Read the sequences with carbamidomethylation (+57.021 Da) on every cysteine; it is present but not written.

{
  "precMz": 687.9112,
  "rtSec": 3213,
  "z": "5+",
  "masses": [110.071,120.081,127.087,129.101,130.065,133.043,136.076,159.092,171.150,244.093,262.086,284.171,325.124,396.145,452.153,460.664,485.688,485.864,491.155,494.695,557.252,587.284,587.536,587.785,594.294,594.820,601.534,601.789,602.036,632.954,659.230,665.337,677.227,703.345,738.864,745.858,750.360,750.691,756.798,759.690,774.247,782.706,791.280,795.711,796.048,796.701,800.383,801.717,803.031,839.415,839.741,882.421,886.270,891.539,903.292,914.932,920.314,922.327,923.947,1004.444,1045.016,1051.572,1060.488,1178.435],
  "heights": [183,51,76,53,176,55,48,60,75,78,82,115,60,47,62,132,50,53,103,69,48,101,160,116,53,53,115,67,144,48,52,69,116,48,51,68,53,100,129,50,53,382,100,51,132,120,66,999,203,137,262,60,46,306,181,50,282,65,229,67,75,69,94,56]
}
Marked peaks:
284.171,y2+ +HK
891.539,y8+
1051.572,y9+ +C
594.820,y10++ +H
703.345,y12++ +GC
738.864,y13++ +A
923.947,y16++ +PCI
1045.016,y18++ +NK
750.360,y19+++ +C
782.706,y20+++ +P
801.717,y21+++ +G
839.415,y22+++ +I
882.421,y23+++ +E
262.086,b2+ +TC
491.155,b4+ +DN
677.227,b5+ +W
791.280,b6+ +N
920.314,b7+ +E
129.101,y1-H2O+
659.230,b5-H2O+
774.247,b6-NH3+
903.292,b7-NH3+
244.093,internal NE
110.071,immonium H
133.043,immonium C(cam)
159.092,immonium W
750.691,y19+++ iso1
Putative peptide: TCDNWNEIGPCNKPCIAGCHCPANLVLHK 99%
Modified residues: only the fixed ones; Molecular formula: C143H223N45O44S5; Calculated mass: 3434.5199 Da; Bonds covered: 16 of 28; Protein match: BMP-binding endothelial regulator protein (Bmper, A6JYA2); Position in protein: 645-673

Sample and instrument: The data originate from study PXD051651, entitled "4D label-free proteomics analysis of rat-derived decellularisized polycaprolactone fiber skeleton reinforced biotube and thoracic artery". The biological source of the sample is Rattus norvegicus. The study profiles the proteins in two decellularized rat-derived scaffolds to judge their capacity to induce vascular regeneration as vascular grafts. It compares a decellularized polycaprolactone fiber skeleton reinforced biotube with decellularized thoracic artery using label-free proteomics. The sample: material: decellularized polycaprolactone fiber reinforced biotube. The digesting enzyme was trypsin. Acquisition details: instrument Orbitrap Fusion, fragmentation HCD.